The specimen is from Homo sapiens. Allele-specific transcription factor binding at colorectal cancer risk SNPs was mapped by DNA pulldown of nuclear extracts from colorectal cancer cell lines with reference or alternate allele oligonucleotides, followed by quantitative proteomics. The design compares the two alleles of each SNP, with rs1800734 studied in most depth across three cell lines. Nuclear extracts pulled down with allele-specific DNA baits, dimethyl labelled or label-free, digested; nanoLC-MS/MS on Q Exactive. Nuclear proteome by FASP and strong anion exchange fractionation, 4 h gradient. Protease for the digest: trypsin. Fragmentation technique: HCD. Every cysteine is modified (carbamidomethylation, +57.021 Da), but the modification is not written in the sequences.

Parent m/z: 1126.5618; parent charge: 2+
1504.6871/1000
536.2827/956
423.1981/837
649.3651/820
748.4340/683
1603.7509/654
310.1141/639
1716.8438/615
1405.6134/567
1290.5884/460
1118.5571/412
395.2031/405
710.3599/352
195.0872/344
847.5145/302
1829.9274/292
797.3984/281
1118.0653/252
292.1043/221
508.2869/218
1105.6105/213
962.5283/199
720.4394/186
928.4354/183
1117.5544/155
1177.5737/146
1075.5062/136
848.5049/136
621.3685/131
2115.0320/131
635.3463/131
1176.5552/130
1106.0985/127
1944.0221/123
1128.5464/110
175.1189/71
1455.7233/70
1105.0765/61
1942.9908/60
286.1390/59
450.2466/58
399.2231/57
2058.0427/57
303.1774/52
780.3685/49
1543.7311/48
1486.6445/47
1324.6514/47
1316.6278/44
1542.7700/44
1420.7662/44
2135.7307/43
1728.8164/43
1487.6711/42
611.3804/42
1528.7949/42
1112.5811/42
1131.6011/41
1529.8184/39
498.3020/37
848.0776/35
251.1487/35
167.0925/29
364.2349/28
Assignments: y1 +R at 175.1189 | y2 +Q at 303.1774 | y3 +F at 450.2466 | y5 +PY at 710.3599 | y6 +S at 797.3984 | y7 +M at 928.4354 | y8 +F at 1075.5062 | y9 +T at 1176.5552 | y10 +N at 1290.5884 | y11 +D at 1405.6134 | y12 +V at 1504.6871 | y13 +V at 1603.7509 | y14 +L at 1716.8438 | y15 +I at 1829.9274 | y16 +I at 1942.9908 | y17 +D at 2058.0427 | y18 +G at 2115.0320 | b2 +HG at 195.0872 | b3 +D at 310.1141 | b4 +I at 423.1981 | b5 +I at 536.2827 | b6 +L at 649.3651 | b7 +V at 748.4340 | b8 +V at 847.5145 | b9 +D at 962.5283 | b13 at 1455.7233 | b14 +S at 1542.7700 | y6-NH3 at 780.3685 | y12-NH3 at 1487.6711 | b3-H2O at 292.1043 | a2 at 167.0925 | a4 at 395.2031 | a5 at 508.2869 | a6 at 621.3685 | a7 at 720.4394 | precursor-H2O++ at 1117.5544 | precursor-NH3++ at 1118.0653 | internal GDI at 286.1390 | internal GDII at 399.2231 | precursor-NH3++ M+1 at 1118.5571
Interpretation: HGDIILVVDNTFMSPYFQR, probability 0.99
Modified residues: none | Theoretical neutral mass: 2251.1096 Da | Error: -0.2 ppm | Bonds covered: 17 of 18 | From protein: Cystathionine gamma-lyase (CTH, P32929) | Residues: 179-197 | Species: Homo sapiens | Order not fixed by the main ion series: P15-Y16